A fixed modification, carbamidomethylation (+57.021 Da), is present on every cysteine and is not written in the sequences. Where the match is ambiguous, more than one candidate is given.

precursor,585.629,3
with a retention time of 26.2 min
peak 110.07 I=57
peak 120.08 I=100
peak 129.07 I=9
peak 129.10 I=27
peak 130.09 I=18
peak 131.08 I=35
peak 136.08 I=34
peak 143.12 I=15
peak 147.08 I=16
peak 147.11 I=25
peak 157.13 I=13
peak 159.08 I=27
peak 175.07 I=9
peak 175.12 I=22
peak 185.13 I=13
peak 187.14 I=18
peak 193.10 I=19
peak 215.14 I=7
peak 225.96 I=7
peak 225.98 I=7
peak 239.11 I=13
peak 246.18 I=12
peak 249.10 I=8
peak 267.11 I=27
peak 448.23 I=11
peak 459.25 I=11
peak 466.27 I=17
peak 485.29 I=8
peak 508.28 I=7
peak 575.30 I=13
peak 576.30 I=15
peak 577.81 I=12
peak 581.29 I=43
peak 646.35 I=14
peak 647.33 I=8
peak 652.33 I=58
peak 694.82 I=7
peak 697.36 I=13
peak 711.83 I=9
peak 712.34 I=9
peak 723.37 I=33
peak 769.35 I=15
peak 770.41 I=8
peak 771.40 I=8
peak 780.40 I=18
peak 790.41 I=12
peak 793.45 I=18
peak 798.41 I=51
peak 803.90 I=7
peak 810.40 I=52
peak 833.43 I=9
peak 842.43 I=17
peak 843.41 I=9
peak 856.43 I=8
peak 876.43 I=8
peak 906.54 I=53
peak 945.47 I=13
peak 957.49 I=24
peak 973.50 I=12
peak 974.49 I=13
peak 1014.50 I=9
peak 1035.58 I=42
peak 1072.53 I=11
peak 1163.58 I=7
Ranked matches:
  ASGLRPDTFSAADGYVK (high, 99%)
Modified residues: none
Molecular formula: C77H119N21O26
Monoisotopic mass: 1753.8635 Da
Share of listed intensity explained: 50%
Cleavages seen: 12 of 16
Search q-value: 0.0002
Observed mass: 1753.865 Da
Peak identities:
147.11	y1
246.18	y2
466.27	y4
581.29	y5
652.33	y6
723.37	y7
810.40	y8
842.43	y16^2+
159.08	b2
485.29	b5
697.36	b7
798.41	b8
945.47	b9
129.10	y1-H2O
130.09	y1-NH3
833.43	y16-H2O^2+
780.40	b8-H2O
1014.50	b10-H2O
131.08	a2
770.41	a8
120.08	imm F
136.08	imm Y

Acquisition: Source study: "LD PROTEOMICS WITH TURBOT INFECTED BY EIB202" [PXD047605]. The specimen is from Scophthalmus maximus. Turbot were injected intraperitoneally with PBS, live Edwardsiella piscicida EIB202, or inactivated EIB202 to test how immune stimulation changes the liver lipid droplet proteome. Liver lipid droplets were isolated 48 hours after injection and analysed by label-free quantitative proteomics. Proteolytic enzyme: trypsin. Mass spectrometer: Q Exactive HF. Fragmentation method: HCD.